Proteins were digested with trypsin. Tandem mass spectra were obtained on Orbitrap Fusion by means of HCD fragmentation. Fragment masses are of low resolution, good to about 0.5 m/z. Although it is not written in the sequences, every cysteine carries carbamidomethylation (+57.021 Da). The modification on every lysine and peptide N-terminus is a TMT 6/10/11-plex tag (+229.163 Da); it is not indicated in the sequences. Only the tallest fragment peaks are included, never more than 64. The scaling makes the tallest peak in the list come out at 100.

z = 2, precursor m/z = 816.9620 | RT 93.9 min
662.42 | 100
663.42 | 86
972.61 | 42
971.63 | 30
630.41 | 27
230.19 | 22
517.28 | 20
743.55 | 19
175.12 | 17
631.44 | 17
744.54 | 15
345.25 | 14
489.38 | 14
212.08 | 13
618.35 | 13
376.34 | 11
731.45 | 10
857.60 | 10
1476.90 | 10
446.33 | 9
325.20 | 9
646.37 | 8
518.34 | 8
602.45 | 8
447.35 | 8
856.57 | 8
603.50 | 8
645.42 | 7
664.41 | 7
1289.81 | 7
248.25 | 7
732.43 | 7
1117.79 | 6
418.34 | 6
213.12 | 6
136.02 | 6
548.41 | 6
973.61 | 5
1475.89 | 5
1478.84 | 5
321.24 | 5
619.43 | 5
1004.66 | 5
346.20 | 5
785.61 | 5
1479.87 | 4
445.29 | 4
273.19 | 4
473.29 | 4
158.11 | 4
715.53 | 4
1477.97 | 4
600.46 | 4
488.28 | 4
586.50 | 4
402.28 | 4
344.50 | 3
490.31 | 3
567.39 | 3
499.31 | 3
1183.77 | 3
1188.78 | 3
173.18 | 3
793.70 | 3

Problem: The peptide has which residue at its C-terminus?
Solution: Arginine [R].

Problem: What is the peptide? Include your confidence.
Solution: DTALLLDPNIYR [0.99]

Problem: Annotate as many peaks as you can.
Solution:
136.02	immonium Y
158.11	y1-NH3
175.12	y1
321.24	y2-NH3
345.25	b1
418.34	a2
446.33	b2
489.38	a3
499.31	b3-H2O
517.28	b3
518.34	b3 isotope
548.41	y4-NH3
602.45	a4
630.41	b4
645.42	y5-NH3
662.42	y5
715.53	a5
743.55	b5
856.57	b6
971.63	b7

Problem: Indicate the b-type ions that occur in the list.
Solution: b1, b2, b3, b4, b5, b6 and b7.

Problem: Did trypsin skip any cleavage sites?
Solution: No site was missed.

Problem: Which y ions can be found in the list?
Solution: y1 and y5.

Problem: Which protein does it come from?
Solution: Zinc finger protein AEBP2 (AEBP2, Q6ZN18), residues 483 to 494.